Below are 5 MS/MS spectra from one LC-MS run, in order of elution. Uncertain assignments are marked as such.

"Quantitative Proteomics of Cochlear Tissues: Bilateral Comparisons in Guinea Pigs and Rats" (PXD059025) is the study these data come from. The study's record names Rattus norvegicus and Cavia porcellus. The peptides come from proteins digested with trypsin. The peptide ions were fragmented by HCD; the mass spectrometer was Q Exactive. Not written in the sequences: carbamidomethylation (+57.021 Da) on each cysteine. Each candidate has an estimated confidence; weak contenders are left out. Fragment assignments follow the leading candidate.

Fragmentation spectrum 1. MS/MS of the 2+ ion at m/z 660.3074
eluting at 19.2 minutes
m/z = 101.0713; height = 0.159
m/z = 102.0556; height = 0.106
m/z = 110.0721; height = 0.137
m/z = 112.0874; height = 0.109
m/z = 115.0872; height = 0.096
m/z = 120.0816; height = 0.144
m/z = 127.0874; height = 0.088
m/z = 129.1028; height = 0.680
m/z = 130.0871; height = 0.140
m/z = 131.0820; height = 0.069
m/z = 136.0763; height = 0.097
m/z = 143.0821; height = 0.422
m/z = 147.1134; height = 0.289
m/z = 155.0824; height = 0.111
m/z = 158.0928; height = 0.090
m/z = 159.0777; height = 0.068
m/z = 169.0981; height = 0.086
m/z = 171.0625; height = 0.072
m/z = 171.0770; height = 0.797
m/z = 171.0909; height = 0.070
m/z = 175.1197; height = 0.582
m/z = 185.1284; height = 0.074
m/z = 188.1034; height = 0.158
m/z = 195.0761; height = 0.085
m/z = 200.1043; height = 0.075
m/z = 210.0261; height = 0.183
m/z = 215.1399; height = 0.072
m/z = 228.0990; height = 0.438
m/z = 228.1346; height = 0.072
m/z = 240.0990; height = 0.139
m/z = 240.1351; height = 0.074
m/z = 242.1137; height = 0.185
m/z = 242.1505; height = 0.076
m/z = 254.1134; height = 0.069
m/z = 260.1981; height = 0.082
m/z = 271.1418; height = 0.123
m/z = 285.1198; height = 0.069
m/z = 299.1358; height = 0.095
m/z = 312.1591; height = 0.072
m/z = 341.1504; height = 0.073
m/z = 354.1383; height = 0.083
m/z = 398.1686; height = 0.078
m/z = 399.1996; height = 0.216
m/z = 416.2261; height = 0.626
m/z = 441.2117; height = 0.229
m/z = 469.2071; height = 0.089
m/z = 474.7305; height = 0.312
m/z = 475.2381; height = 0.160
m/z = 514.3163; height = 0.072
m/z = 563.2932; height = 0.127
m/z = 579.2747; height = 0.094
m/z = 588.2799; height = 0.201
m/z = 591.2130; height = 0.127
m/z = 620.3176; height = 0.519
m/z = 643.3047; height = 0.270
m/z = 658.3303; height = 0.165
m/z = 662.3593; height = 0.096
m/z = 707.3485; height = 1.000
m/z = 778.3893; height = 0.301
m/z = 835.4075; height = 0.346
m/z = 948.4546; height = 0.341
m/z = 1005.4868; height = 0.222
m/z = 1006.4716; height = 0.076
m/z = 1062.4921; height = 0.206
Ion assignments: y_1 (175.1197), y_4 (416.2261), y_5 (563.2932), y_6 (620.3176), y_7 (707.3485), y_8 (778.3893), y_9 (835.4075), y_10 (948.4546), y_10^2 (474.7305), y_11 (1005.4868), y_12 (1062.4921), y_13^2 (588.2799), y_1-17 (158.0928), y_4-17 (399.1996), y_13-18^2 (579.2747), b_3-18 (240.0990), b_5-18 (354.1383), int(AS-28) (131.0820), int(P[Oxidation]G-28) (143.0821), int(AS) (159.0777), int(P[Oxidation]G) (171.0770), int(P[Oxidation]GG) (228.0990), int(P[Oxidation]GA) (242.1137), int(GGP[Oxidation]G) (285.1198), int(GP[Oxidation]GA) (299.1358), int(P[Oxidation]GGP[Oxidation]G) (398.1686), int(P[Oxidation]GGP[Oxidation]GA) (469.2071), imm(R-17) (112.0874), imm(F) (120.0816)
Potential peptides:
  GSP[Oxidation]GGP[Oxidation]GASGFP[Oxidation]GAR - 0.75
  something unlisted - 0.25

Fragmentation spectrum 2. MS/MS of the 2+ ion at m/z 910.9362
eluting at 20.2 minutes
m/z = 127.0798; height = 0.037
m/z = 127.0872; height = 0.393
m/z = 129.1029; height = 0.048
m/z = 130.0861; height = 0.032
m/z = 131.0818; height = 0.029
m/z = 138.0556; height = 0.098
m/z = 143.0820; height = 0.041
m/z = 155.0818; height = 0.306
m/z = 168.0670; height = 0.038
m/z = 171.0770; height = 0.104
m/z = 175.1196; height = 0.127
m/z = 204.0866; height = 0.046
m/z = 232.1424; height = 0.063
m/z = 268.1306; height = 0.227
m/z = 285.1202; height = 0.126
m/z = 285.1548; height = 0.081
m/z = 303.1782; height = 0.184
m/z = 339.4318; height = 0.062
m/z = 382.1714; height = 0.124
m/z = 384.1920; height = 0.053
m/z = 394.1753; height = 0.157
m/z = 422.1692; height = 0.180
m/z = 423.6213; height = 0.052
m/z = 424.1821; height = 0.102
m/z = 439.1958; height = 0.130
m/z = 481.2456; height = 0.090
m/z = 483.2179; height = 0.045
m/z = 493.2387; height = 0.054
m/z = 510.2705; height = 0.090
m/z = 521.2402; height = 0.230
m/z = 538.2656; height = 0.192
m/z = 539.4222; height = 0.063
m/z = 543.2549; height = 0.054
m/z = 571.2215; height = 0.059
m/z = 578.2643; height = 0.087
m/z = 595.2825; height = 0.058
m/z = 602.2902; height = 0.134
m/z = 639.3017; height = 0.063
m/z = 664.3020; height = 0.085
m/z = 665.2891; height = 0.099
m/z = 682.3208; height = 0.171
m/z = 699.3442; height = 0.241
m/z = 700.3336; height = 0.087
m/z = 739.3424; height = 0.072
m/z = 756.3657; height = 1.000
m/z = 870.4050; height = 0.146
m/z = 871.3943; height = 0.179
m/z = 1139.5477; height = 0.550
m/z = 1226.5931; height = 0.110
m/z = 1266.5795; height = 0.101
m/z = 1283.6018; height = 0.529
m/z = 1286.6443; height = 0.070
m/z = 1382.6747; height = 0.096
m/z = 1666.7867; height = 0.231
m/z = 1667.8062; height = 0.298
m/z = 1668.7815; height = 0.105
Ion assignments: y_1 (175.1196), y_2 (232.1424), y_3 (303.1782), y_6 (602.2902), y_7 (699.3442), y_8 (756.3657), y_9 (870.4050), y_12 (1139.5477), y_13 (1226.5931), y_14 (1283.6018), y_15 (1382.6747), y_18 (1666.7867), b_2 (155.0818), b_3 (268.1306), b_5 (439.1958), b_6 (538.2656), b_7 (595.2825), b_8 (682.3208), y_8-17 (739.3424), y_14-17 (1266.5795), b_5-17 (422.1692), b_6-17 (521.2402), b_7-17 (578.2643), b_8-18 (664.3020), b_8-17 (665.2891), a_2 (127.0872), a_6 (510.2705), int(P[Oxidation]G-28) (143.0820), int(P[Oxidation]G) (171.0770), int(P[Oxidation]GN) (285.1202), int(PP[Oxidation]GN) (382.1714), int(P[Oxidation]GNV) (384.1920), int(PP[Oxidation]GNV) (481.2456)
Potential peptides:
  GPP[Oxidation]GNVGSP[Oxidation]GVNGPP[Oxidation]GEAGR - 0.70
  something unlisted - 0.30

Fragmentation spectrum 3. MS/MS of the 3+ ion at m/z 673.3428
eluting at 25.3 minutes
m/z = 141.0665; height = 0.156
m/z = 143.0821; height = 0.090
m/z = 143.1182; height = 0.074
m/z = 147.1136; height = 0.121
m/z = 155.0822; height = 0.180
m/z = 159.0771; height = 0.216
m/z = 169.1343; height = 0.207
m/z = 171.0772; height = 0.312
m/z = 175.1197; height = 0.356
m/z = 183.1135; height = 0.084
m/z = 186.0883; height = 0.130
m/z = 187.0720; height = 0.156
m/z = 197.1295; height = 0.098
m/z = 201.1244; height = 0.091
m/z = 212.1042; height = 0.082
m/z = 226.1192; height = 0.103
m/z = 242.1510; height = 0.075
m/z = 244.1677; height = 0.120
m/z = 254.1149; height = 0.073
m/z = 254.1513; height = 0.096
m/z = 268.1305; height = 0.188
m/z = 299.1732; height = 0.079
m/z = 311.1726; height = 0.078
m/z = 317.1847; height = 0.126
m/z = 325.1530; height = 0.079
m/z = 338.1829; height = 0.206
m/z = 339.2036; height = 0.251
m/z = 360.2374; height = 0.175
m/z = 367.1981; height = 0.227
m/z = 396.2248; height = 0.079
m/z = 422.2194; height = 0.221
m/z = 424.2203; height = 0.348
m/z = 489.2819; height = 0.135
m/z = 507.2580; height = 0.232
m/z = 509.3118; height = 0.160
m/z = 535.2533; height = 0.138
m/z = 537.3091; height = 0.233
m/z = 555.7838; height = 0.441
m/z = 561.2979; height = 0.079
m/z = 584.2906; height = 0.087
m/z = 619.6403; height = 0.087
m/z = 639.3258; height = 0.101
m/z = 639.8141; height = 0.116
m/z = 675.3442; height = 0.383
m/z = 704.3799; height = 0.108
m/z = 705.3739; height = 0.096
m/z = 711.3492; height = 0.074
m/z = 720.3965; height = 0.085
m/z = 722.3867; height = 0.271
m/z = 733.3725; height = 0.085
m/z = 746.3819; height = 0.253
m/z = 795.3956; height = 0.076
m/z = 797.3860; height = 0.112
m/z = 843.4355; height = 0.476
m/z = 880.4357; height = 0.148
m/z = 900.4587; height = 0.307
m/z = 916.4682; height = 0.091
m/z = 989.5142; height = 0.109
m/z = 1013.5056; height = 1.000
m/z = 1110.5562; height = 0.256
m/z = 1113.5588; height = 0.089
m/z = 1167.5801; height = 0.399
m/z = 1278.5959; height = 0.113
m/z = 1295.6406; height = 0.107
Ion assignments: y_1 (175.1197), y_3 (360.2374), y_4 (489.2819), y_6 (675.3442), y_7 (746.3819), y_8 (843.4355), y_8^2 (422.2194), y_9 (900.4587), y_10 (1013.5056), y_10^2 (507.2580), y_11 (1110.5562), y_11^2 (555.7838), y_12 (1167.5801), y_12^2 (584.2906), y_13 (1295.6406), y_15^2 (733.3725), y_19^2 (916.4682), b_2 (187.0720), y_13-17^2 (639.8141), b_6-18 (535.2533), a_2 (159.0771), int(P[Oxidation]G-28) (143.0821), int(GP) (155.0822), int(PV-28) (169.1343), int(P[Oxidation]G) (171.0772), int(QG) (186.0883), int(PV) (197.1295), int(GPA) (226.1192), int(IQ) (242.1510), int(GPV) (254.1513), int(P[Oxidation]GP) (268.1305), int(GIQ) (299.1732), int(GPVG) (311.1726), int(GPP[Oxidation]G) (325.1530), int(P[Oxidation]GPV) (367.1981), int(IQGP) (396.2248), int(P[Oxidation]GPVG) (424.2203), int(P[Oxidation]GPVGI) (537.3091)
Potential peptides:
  GEP[Oxidation]GPVGIQGPP[Oxidation]GPAGEEGKR - 0.70
  something unlisted - 0.30

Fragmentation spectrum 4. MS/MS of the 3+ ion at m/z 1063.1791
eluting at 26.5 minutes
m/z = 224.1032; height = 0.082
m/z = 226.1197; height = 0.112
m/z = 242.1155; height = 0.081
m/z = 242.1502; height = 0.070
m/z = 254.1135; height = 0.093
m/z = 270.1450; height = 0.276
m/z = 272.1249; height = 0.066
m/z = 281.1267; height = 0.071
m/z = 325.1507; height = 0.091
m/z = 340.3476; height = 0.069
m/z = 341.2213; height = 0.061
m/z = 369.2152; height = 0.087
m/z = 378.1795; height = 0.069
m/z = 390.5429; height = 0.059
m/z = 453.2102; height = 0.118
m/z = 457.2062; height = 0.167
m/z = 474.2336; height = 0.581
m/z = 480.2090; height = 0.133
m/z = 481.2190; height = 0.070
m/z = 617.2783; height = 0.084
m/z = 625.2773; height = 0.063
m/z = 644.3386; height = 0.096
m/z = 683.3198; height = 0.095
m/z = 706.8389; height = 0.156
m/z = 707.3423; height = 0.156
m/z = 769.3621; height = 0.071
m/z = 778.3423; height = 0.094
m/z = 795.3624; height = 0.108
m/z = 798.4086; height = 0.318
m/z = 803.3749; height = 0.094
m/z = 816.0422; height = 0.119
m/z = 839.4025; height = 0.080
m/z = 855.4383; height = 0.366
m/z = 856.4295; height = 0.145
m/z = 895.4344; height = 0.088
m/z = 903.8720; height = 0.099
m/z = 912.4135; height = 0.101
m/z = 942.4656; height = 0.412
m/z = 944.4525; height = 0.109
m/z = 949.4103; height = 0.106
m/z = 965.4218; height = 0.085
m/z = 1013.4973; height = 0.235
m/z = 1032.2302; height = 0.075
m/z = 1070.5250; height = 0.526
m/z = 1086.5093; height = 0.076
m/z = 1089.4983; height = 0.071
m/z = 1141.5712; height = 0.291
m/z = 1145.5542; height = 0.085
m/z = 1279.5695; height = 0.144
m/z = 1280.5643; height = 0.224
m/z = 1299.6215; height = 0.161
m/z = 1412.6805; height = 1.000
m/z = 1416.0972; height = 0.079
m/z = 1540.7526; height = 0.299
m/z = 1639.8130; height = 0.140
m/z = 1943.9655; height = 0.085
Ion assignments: no ion series assigned
Potential peptides: unassigned

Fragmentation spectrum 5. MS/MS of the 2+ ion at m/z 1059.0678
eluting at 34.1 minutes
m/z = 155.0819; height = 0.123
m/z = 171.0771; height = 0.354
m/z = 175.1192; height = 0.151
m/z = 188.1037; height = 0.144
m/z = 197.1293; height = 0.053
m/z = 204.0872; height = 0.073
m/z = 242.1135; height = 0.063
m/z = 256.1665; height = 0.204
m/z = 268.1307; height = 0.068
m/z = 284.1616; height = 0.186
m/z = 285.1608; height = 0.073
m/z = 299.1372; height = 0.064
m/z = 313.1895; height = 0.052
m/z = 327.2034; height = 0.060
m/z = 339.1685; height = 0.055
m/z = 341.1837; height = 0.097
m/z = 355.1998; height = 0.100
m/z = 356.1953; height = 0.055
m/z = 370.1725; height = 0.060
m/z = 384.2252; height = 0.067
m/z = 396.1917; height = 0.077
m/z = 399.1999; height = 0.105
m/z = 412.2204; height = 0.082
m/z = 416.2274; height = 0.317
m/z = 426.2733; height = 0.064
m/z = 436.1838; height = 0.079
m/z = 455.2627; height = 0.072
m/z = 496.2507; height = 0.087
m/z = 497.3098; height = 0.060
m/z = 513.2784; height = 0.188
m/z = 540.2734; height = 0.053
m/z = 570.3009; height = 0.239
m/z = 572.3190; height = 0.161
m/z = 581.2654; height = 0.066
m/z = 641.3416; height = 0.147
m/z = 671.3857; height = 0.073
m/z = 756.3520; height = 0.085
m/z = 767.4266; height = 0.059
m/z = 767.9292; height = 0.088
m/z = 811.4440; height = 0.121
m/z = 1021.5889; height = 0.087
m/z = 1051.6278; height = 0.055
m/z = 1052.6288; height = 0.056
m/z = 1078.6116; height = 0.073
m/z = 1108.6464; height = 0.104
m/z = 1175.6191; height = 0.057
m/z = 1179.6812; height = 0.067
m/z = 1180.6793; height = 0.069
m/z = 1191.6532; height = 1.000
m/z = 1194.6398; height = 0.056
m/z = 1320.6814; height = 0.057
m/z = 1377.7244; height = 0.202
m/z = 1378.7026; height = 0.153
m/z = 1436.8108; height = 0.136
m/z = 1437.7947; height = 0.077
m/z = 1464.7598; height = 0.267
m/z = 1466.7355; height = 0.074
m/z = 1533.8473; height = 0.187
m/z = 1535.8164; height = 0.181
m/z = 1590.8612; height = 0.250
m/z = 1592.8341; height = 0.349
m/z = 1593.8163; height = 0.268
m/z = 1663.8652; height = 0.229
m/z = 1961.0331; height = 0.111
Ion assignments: y_1 (175.1192), y_4 (416.2274), y_5 (513.2784), y_6 (570.3009), y_7 (641.3416), y_9 (811.4440), y_11 (1021.5889), y_12 (1078.6116), y_13 (1191.6532), y_14 (1320.6814), y_15 (1377.7244), y_16 (1464.7598), y_17 (1535.8164), y_18 (1592.8341), y_19 (1663.8652), b_3 (284.1616), b_4 (341.1837), y_4-17 (399.1999), y_5-17 (496.2507), a_3 (256.1665), a_4 (313.1895), int(GP) (155.0819), int(P[Oxidation]G) (171.0771), int(P[Oxidation]GA) (242.1135), int(P[Oxidation]GP) (268.1307), int(AGPP[Oxidation]) (339.1685), int(P[Oxidation]GIA) (355.1998), int(P[Oxidation]GIAG) (412.2204)
Potential peptides:
  GLP[Oxidation]GIAGASGEP[Oxidation]GPLGLAGPP[Oxidation]GAR - 0.70
  something unlisted - 0.30